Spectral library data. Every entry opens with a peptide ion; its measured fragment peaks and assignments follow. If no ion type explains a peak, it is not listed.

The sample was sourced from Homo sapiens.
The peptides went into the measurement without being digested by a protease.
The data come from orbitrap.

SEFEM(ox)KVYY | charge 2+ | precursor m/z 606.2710
84.081 56 immonium K-17
102.056 5 immonium E
104.053 8 immonium M
120.081 47 immonium F
136.076 100 immonium Y
182.082 43 y1
189.087 32 a2
217.082 28 b2
345.145 15 y2
364.152 4 b3
375.207 5 int M(ox)KV
424.155 7 int FEM(ox)
552.250 5 int FEM(ox)K
768.324 5 b6
803.398 8 b7-64
867.397 13 b7
Probability: 99%

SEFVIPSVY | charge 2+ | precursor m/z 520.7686
72.081 79 immonium V
86.097 15 immonium L/I
120.081 17 immonium F
136.076 50 immonium Y
157.098 4 int PS-28
159.113 5 int SV-28
167.082 14 int PS-18
182.082 100 y1
183.149 2 int IP-28
185.092 15 int PS
187.108 6 int SV
189.087 17 a2
211.145 4 int IP
217.082 39 b2
219.150 11 int FV-28
247.145 12 int FV
266.150 20 int PSV-18
277.120 1 int EF
280.166 2 int IPS-18
281.150 15 y2
284.161 14 int PSV
298.179 3 int IPS
346.141 4 b3-18
360.229 5 int FVI
364.150 77 b3
376.190 2 int EFV
435.225 16 a4
445.208 6 b4-18
447.226 2 y4-18
463.217 59 b4
465.236 25 y4
548.308 3 a5
558.289 5 b5-18
576.304 10 b5
578.321 3 y5
Probability: 99%

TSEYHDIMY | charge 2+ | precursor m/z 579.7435
84.043 12 immonium E-18
86.097 55 immonium L/I
102.055 10 immonium E
104.053 50 immonium M
110.071 19 immonium H
136.076 100 immonium Y
161.092 19 a2
171.077 6 b2-18
182.081 98 y1
189.087 11 b2
253.093 17 int HD
313.121 12 y2
366.177 10 int HDI
367.141 6 b6^2+
416.158 14 int YHD
529.239 5 int YHDI
545.198 17 int EYHD
590.258 6 a5
618.247 8 b5
715.272 9 b6-18
733.278 89 b6
818.372 16 a7
828.349 9 b7-18
846.362 68 b7
977.409 7 b8
Probability: 99%

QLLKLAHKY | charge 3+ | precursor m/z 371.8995
84.045 8 immonium Q-17
84.081 24 immonium K-17
86.097 100 immonium L/I
110.072 13 immonium H
136.076 46 immonium Y
182.082 7 y1
199.181 12 int LL-28
209.104 8 int AH
214.155 3 a2
224.140 10 b2-18
227.175 3 int LL
242.186 4 int LK
266.162 9 int HK
310.177 9 y2
322.187 5 int LAH
337.228 1 b3-18
380.228 2 y6^2+
447.235 8 y3
450.286 8 int KLAH
465.318 1 b4-18
500.261 1 y4-18
518.275 6 y4
579.390 5 b5-17
631.357 7 y5
759.457 2 y6
872.540 2 y7
932.603 2 b8
1113.687 19 prec
Probability: 99%